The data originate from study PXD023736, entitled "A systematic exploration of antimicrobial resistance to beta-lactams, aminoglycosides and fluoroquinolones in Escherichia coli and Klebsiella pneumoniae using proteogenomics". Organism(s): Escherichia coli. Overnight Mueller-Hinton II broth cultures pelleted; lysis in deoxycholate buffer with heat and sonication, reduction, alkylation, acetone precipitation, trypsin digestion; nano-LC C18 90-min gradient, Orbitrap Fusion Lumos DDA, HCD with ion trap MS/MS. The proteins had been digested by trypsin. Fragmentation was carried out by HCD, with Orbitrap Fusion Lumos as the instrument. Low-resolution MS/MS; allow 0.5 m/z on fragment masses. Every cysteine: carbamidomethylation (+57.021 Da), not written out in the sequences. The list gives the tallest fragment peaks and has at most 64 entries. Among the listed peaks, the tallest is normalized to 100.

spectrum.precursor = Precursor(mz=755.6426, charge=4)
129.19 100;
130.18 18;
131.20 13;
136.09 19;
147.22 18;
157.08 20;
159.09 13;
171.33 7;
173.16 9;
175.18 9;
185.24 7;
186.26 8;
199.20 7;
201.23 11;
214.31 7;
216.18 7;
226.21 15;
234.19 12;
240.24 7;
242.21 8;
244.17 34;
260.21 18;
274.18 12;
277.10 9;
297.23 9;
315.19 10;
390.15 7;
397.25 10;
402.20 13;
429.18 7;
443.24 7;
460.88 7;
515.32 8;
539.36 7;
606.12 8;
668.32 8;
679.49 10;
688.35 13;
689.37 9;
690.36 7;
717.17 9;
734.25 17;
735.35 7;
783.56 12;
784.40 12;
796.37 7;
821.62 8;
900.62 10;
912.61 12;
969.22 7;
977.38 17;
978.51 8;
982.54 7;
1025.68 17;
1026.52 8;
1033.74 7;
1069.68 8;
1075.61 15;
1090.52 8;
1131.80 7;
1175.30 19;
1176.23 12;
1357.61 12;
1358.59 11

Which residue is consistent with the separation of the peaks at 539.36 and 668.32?
The gap equals 128.96 and corresponds to glutamate (E), which has a residue mass of 129.04.

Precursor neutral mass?
Taking the proton mass 1.00728 off the m/z and then multiplying by 4 gives 3018.541 Da.

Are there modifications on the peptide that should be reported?
Modifications to report: none.

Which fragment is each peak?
{"y1 +K": 147.22, "y2 +S": 234.19, "y3 +Y": 397.25, "y3++": 199.20, "y5 +AA": 539.36, "y6 +E": 668.32, "y7 +D": 783.56, "y8++ +H": 460.88, "y9 +G": 977.38, "y10 +L": 1090.52, "y13 +PAV": 1357.61, "y13++": 679.49, "y17++": 900.62, "y19++ +SY": 1025.68, "y20+++ +V": 717.17, "y21++ +I": 1131.80, "y22++ +S": 1175.30, "y23+++ +I": 821.62, "b2 +GV": 157.08, "b3 +S": 244.17, "b4 +A": 315.19, "b3-H2O": 226.21, "b4-H2O": 297.23, "a5": 402.20, "a2 or y1-H2O": 129.19, "immonium Y": 136.09, "y9 isotope": 978.51, "y13 isotope": 1358.59}

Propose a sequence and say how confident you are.
GVSADQISIVSYGKEKPAVLGHDEAAYSK
Estimated probability: 99%

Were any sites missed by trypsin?
Yes, 1; the enzyme did not cut after K14.

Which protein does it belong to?
Peptidoglycan-associated lipoprotein (pal, P0A913), residues 137 to 165.

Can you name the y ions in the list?
y1, y2, y3, y5, y6, y7, y8, y9, y10, y13, y17, y19, y20, y21, y22 and y23.

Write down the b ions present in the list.
b2, b3 and b4.